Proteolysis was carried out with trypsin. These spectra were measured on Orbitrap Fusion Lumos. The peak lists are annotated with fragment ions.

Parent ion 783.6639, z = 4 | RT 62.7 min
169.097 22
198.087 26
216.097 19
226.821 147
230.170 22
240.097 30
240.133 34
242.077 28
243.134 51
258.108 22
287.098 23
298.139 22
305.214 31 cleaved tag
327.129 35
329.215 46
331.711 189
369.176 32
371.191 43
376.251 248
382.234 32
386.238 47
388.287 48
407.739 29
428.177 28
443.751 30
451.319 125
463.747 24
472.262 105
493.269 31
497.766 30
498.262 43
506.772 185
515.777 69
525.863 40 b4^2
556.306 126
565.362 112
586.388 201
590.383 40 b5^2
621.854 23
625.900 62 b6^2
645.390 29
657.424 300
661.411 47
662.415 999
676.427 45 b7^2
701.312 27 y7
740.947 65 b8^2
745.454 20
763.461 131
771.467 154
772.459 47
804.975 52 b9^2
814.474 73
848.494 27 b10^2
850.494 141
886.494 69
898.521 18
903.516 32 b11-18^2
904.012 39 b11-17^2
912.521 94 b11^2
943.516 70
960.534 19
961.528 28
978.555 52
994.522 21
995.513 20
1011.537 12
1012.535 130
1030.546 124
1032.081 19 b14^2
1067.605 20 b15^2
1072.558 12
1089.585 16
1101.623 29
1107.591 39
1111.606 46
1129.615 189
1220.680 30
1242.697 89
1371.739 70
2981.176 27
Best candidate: (tmtpro)-LSIK(tmtpro)EATEQSQPAAAPEAPAAEQGE
Assignment confidence: 90%
Other candidates: none close
PTMs: a TMTpro tag on the N-terminus and a TMTpro tag on K4; Formula: C122[13C]14H221N31[15N]4O48; Calculated mass: 3130.6279 Da; Mass error: -0.5 ppm; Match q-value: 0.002; Residues the ladder does not order: L1-K4, P12-A14, P16-A18, P19-E25